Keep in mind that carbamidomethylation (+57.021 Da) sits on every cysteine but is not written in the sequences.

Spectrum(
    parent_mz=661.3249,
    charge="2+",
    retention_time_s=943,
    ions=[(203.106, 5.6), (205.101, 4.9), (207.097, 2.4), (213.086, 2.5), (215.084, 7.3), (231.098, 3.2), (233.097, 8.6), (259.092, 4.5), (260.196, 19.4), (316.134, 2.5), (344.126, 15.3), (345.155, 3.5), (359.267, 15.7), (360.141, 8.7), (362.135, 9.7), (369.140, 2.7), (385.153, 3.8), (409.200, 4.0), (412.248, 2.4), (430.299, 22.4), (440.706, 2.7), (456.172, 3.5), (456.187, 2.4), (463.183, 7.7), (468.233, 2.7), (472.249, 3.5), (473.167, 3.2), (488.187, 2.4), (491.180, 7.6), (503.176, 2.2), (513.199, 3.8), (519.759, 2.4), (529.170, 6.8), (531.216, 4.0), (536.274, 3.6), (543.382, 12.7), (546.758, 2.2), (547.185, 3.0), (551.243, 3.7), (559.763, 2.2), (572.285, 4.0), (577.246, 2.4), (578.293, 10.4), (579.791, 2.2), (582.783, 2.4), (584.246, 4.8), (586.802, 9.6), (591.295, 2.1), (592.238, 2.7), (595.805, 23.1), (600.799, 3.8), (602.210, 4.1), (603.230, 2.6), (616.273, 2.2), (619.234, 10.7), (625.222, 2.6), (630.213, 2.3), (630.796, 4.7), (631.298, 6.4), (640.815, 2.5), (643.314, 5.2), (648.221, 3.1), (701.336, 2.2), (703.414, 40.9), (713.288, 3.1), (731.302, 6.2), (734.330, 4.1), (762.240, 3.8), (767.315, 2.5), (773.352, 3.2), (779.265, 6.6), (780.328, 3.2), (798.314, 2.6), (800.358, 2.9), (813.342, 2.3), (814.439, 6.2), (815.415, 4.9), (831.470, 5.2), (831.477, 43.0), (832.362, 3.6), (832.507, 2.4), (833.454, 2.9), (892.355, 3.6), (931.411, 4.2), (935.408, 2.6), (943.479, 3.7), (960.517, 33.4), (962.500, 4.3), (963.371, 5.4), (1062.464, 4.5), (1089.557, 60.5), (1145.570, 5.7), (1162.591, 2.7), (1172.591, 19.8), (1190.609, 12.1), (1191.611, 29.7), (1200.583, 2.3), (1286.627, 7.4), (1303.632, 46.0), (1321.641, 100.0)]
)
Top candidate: MTEEQCLAVLK
Probability: 99%
Not ruled out: none close
Chemical formula: C55H96N14O19S2; Mass error: -4.9 ppm; Cleavages seen: 9 of 10; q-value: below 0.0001; Order not fixed by the main ion series: L10-K11
Ions assigned: a2 = 205.10, internal TE-H2O = 213.09, b2-H2O = 215.08, internal TE = 231.10, b2 = 233.10, internal EE = 259.09, y2 = 260.20, b3-H2O = 344.13, y3 = 359.27, internal TEE = 360.14, b3 = 362.14, y4 = 430.30, a4 = 463.18, y8-NH3^2 = 472.25, b4-H2O = 473.17, b4 = 491.18, y9-H2O^2 = 536.27, y5 = 543.38, y10-H2O^2 = 586.80, y10^2 = 595.81, b5-NH3 = 602.21, b5 = 619.23, y6 = 703.41, b6-NH3 = 762.24, b6 = 779.27, y7-NH3 = 814.44, y7 = 831.48, b7 = 892.36, y8-NH3 = 943.48, y8 = 960.52, b9 = 1062.46, y9 = 1089.56, y10-H2O = 1172.59, y10 = 1190.61, parent = 1321.64

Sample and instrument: Sample origin: Akkermansia muciniphila ATCC BAA-835. Conditions of this sample: strain: ATCC BAA-835; treatment: monoculture; medium: BHI base medium; material: cell pellet; time: 24 h. Peptides were generated by digestion with trypsin. Data were collected on timsTOF Pro.